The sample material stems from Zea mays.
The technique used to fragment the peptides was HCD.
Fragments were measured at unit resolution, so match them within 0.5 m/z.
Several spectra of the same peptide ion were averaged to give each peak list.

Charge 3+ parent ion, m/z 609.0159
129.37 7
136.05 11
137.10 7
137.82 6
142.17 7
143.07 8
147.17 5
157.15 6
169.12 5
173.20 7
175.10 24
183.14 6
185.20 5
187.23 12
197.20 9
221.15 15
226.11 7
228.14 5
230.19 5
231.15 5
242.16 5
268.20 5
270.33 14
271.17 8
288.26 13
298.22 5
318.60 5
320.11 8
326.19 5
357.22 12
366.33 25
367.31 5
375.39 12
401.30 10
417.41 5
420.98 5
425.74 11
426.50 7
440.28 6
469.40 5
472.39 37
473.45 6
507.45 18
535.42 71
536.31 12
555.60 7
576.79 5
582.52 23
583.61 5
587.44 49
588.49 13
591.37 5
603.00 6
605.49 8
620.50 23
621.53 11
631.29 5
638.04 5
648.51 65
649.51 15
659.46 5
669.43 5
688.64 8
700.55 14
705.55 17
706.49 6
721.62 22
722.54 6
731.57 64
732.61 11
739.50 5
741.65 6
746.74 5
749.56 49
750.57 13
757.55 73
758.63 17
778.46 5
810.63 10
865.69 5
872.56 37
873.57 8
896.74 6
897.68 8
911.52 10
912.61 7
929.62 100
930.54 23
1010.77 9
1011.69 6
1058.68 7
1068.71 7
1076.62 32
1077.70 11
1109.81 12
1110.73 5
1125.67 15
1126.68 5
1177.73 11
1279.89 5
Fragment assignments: 175.10 -> y1 +R, 288.26 -> y2 +L, 401.30 -> y3 +L, 472.39 -> y4 +A, 587.44 -> y5 +D, 700.55 -> y6 +L, 757.55 -> y7 +G, 872.56 -> y8 +D, 929.62 -> y9 +G, 1076.62 -> y10 +F, 1177.73 -> y11 +T, 778.46 -> y15^2+, 270.33 -> b2 +RL, 535.42 -> b5 +PPA, 268.20 -> b5^2+, 648.51 -> b6 +L, 749.56 -> b7 +T, 375.39 -> b7^2+, 896.74 -> b8 +F, 1068.71 -> b10 +GD, 1125.67 -> b11 +G, 157.15 -> y1-H2O, 739.50 -> y7-H2O, 1058.68 -> y10-H2O, 731.57 -> b7-H2O, 507.45 -> a5, 473.45 -> y4 13C, 536.31 -> b5 13C, 588.49 -> y5 13C, 649.51 -> b6 13C, 732.61 -> b7-H2O 13C, 750.57 -> b7 13C, 758.63 -> y7 13C, 873.57 -> y8 13C, 930.54 -> y9 13C, 1077.70 -> y10 13C, 1126.68 -> b11 13C
Peptide call: RLPPALTFGDGLDALLR (very high)
Chemical formula: C83H137N23O23
Theoretical neutral mass: 1824.0258 Da
Intensity explained: 64%
Bonds covered: 13 of 16
Order not shown by the fragments: R1-L2, P3-A5